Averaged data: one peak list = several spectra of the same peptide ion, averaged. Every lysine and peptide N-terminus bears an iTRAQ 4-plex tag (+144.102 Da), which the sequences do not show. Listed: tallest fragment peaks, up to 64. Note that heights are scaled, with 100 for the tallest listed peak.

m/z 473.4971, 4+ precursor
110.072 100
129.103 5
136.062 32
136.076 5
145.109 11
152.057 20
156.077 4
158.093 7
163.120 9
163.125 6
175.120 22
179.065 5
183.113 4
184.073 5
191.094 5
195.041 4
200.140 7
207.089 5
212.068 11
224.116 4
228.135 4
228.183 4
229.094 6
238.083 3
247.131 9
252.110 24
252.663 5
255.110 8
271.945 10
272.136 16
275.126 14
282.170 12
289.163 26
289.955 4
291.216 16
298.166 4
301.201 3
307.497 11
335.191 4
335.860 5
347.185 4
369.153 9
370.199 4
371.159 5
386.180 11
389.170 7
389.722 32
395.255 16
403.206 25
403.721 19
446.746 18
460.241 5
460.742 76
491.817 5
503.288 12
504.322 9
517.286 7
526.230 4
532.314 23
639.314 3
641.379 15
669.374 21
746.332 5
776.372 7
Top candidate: HIHHHNIINNNNNR
Confidence: 99%
Also possible: -
Modified residues: only the fixed ones; Formula: C76[13C]3H123N32[15N]O22; Calculated monoisotopic mass: 1889.9591 Da; Explained intensity: 63%; Residues whose order the peaks leave open: I8-N11
Explained peaks: 175.12 is y1, 289.16 is y2, 403.21 is y3, 282.17 is b1, 395.26 is b2, 532.31 is b3, 669.37 is b4, 335.19 is b4++, 403.72 is b5++, 460.74 is b6++, 307.50 is b6+++, 517.29 is b7++, 158.09 is y1-NH3, 272.14 is y2-NH3, 386.18 is y3-NH3, 504.32 is a3, 641.38 is a4, 200.14 is internal-NI-CO, 224.12 is internal-HN-CO, 228.14 is internal-NI, 229.09 is internal-NN, 247.13 is internal-HH-CO, 252.11 is internal-HN, 275.13 is internal-HH, 389.17 is internal-HHN, 526.23 is internal-HHHN, 110.07 is H immonium, 145.11 is tag ion

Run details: The origin of the sample is Plasmodium falciparum. The peptide ions were fragmented by HCD.